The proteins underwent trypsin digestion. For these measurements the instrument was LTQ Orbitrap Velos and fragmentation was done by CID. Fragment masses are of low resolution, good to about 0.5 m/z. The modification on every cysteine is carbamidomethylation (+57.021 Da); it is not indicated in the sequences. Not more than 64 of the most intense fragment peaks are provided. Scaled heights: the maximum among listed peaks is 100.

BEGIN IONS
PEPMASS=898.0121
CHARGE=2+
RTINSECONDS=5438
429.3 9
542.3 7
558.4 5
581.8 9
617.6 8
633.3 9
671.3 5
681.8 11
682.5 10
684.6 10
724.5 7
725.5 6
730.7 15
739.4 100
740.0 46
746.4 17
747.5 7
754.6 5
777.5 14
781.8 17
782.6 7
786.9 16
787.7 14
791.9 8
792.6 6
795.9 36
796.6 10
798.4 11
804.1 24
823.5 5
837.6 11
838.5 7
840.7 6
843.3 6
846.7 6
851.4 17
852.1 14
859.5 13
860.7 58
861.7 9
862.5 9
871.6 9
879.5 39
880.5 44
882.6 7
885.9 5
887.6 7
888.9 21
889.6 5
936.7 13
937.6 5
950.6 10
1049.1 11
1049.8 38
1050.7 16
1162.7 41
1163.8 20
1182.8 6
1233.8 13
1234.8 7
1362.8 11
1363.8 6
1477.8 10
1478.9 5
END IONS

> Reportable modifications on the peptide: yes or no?
No reportable modification.

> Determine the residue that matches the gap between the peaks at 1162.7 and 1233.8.
Here the gap is 71.1, a match for alanine (A) with its residue mass of 71.0.

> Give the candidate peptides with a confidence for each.
VLGTNKPLLIIAEDIEG (confidence 0.99)

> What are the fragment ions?
| m/z | ion |
|---|---|
| 617.6 | b12++ |
| 633.3 | y6 |
| 682.5 | a7 |
| 739.4 | b14++ |
| 746.4 | y7 |
| 747.5 | y7 isotope |
| 754.6 | y14-H2O++ |
| 795.9 | b15++ |
| 823.5 | b8 |
| 859.5 | y8 |
| 860.7 | b16++ |
| 888.9 | precursor-H2O++ |
| 936.7 | b9 |
| 937.6 | b9 isotope |
| 1049.8 | b10 |
| 1050.7 | b10 isotope |
| 1162.7 | b11 |
| 1163.8 | b11 isotope |
| 1182.8 | y11 |
| 1233.8 | b12 |
| 1234.8 | b12 isotope |
| 1362.8 | b13 |
| 1363.8 | b13 isotope |
| 1477.8 | b14 |
| 1478.9 | b14 isotope |

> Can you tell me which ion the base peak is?
m/z: 739.4 | Ion: b14++ | Description: the first 14 residues (VLGTNKPLLIIAED), charge 2+